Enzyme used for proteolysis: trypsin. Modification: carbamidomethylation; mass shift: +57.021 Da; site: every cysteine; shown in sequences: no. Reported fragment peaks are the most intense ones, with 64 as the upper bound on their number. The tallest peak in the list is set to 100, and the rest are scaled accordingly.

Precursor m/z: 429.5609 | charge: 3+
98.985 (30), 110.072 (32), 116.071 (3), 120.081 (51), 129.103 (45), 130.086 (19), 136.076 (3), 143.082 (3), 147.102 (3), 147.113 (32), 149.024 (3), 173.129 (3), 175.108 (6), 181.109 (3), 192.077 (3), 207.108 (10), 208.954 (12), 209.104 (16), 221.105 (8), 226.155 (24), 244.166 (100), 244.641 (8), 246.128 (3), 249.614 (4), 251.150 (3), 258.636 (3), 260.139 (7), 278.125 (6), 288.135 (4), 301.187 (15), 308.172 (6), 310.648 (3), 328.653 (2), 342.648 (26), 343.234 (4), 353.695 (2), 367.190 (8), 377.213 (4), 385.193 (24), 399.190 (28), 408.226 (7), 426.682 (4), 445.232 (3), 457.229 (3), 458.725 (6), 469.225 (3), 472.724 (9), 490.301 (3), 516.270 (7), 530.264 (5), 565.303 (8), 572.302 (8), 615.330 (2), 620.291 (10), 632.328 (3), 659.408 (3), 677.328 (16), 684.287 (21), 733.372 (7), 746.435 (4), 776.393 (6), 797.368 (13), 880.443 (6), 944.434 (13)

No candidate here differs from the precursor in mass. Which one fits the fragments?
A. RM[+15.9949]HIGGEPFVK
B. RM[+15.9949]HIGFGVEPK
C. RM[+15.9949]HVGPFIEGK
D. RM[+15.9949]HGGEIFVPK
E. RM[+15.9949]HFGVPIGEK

Answer: D
Tally of matched b and y ions: 6 for A, 4 for B, 2 for C, 13 for D and 2 for E.

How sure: 99%
Peak labels: 147.113 y1, 244.166 y2, 343.234 y3, 490.301 y4, 221.105 b3(2+), 249.614 b4(2+), 278.125 b5(2+), 684.287 b6, 342.648 b6(2+), 797.368 b7, 399.190 b7(2+), 944.434 b8, 472.724 b8(2+), 129.103 y1-H2O, 130.086 y1-NH3, 226.155 y2-H2O, 620.291 b6-CH4SO, 733.372 b7-CH4SO, 880.443 b8-CH4SO, 408.226 parent-CH4SO(3+), 110.072 immonium H, 120.081 immonium F